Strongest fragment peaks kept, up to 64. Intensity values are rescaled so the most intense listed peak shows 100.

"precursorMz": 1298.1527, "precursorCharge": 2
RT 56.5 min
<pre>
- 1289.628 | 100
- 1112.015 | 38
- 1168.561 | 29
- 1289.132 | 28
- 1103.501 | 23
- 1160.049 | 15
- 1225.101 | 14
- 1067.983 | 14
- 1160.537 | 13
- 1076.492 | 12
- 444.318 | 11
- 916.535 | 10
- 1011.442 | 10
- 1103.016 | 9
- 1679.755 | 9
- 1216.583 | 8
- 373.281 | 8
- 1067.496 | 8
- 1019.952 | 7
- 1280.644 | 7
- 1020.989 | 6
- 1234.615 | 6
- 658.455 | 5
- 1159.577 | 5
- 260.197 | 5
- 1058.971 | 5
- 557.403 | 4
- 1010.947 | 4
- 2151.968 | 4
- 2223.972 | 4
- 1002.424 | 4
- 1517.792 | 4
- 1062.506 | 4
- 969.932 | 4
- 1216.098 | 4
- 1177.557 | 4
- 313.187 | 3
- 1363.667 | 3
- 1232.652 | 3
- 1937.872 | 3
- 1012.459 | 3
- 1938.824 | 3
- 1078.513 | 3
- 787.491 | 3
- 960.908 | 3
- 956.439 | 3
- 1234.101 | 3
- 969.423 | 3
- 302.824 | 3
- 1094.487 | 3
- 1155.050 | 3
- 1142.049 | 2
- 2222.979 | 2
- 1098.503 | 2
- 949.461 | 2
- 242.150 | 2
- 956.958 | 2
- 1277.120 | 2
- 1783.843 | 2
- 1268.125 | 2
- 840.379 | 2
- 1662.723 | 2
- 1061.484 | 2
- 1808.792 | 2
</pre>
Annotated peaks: 242.150 (b2), 260.197 (y2), 313.187 (b3), 373.281 (y3), 444.318 (y4), 557.403 (y5), 658.455 (y6), 787.491 (y7), 840.379 (b15++), 916.535 (y8), 949.461 (b8), 960.908 (b17-NH3++), 969.423 (b17++), 969.932 (b17++ isotope), 1010.947 (b18-H2O++), 1011.442 (b18-NH3++), 1019.952 (b18++), 1020.989 (y18++), 1061.484 (b9-NH3), 1067.496 (b19-H2O++), 1067.983 (b19-NH3++), 1076.492 (b19++), 1078.513 (b9), 1103.016 (b20-H2O++), 1103.501 (b20-NH3++), 1112.015 (b20++), 1142.049 (y20++), 1160.049 (b21-NH3++), 1168.561 (b21++), 1177.557 (y21++), 1216.098 (b22-H2O++), 1216.583 (b22-NH3++), 1225.101 (b22++), 1232.652 (y12), 1234.101 (y22++), 1234.615 (b10), 1289.132 (precursor-H2O++), 1289.628 (precursor-NH3++), 1363.667 (b11), 1517.792 (y14), 1662.723 (b15-NH3), 1679.755 (b15), 1808.792 (b16), 1937.872 (b17), 2151.968 (b19), 2222.979 (b20), 2223.972 (b20 isotope)
Ranked matches: {"QLALEEQHEREGSGDEETLALLK": "high"}
Mods: none
Molecular formula: C109H179N31O42
Error: +3.3 ppm
Intensity explained: 87%
Cleavages seen: 16 of 22
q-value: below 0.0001
Protein: HECT domain E3 ubiquitin protein ligase 4 (Hectd4, E9Q2E4)
Residues: 109-131
Organism: Mus musculus
Observed mass: 2594.291 Da

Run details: organism=Mus musculus. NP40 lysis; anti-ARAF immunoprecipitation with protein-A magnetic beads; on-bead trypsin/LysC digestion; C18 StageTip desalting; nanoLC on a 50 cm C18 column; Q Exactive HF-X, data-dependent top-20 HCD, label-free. Enzymatic digestion was performed using trypsin. The instrument in this experiment was Q Exactive HF-X; ions were fragmented by HCD.